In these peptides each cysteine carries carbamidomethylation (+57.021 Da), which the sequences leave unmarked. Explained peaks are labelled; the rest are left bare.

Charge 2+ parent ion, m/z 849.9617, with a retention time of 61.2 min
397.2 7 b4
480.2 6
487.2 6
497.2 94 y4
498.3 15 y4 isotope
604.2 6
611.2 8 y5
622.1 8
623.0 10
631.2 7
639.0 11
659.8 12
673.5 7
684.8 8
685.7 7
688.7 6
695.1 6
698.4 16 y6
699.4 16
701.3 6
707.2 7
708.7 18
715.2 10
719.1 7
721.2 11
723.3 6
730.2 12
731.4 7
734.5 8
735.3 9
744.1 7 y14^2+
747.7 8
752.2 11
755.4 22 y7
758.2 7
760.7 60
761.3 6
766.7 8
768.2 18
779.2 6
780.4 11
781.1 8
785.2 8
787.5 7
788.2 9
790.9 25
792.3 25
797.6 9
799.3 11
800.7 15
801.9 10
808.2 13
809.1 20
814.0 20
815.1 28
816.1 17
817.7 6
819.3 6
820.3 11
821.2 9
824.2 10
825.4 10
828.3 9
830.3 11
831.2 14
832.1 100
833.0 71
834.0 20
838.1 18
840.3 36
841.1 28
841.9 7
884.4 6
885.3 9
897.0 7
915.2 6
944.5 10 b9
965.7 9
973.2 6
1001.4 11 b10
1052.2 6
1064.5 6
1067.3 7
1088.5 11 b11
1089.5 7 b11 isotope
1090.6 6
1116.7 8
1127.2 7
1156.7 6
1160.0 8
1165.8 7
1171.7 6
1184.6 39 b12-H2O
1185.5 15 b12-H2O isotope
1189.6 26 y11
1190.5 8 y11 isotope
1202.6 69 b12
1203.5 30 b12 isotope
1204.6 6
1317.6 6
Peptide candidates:
1. IVALLGYDVGSNPPQR, high, 99%
Modifications: none; Molecular formula: C76H123N21O23; Precursor error: -0.7 ppm; Bonds covered: 7 of 15; Residues whose order the peaks leave open: I1-V2, A3-L4, G6-V9, P13-R16

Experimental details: Only two runs are present: one labelled as a control and one labelled 'PDSSalt', probably a salt treatment or a different sample type. Proteolytic enzyme: trypsin. The method of fragmentation was CID. Low-resolution MS/MS; allow 0.5 m/z on fragment masses.